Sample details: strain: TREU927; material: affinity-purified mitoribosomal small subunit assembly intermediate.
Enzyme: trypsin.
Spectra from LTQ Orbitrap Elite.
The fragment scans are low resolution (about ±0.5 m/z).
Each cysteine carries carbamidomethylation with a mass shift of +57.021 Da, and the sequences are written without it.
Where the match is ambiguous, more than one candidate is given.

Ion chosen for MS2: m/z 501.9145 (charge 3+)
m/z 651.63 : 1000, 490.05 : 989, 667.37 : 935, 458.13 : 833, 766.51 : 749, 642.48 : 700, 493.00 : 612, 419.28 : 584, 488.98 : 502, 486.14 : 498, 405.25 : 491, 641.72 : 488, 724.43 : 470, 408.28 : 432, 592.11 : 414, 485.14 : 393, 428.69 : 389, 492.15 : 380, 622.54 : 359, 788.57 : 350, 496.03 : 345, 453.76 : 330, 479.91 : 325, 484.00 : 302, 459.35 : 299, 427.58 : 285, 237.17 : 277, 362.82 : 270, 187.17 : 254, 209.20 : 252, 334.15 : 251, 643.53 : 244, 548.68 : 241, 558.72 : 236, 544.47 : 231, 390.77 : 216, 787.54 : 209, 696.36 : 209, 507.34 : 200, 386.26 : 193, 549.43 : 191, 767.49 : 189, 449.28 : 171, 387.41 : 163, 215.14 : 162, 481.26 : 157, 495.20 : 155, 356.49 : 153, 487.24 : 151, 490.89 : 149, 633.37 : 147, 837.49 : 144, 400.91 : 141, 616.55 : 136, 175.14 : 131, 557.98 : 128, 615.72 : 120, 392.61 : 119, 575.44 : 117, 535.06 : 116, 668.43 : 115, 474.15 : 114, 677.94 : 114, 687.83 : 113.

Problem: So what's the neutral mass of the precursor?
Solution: Taking the proton mass 1.00728 off the m/z and then multiplying by 3 gives 1502.722 Da.

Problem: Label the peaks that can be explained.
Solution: y4 (408.28), y5 +V (507.34), y6 +C (667.37), y6^2+ (334.15), y7^2+ +L (390.77), b2 +VH (237.17), b4 +VI (449.28), b6 +CD (724.43), b6^2+ (362.82), b7 +L (837.49), b7^2+ (419.28), b9^2+ +CV (548.68), a2 (209.20), prec-H2O^3+ (496.03), y6 isotope (668.43)

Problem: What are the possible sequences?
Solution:
#1 VHVICDLCVSSSK [0.99]

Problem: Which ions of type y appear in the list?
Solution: y4, y5, y6 and y7.

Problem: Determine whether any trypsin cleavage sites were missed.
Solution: Missed sites: 0.

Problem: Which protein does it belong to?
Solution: REH2-associated factor 1 (H2F1, Q585P3), residues 284 to 296.

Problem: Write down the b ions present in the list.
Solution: b2, b4, b6, b7 and b9.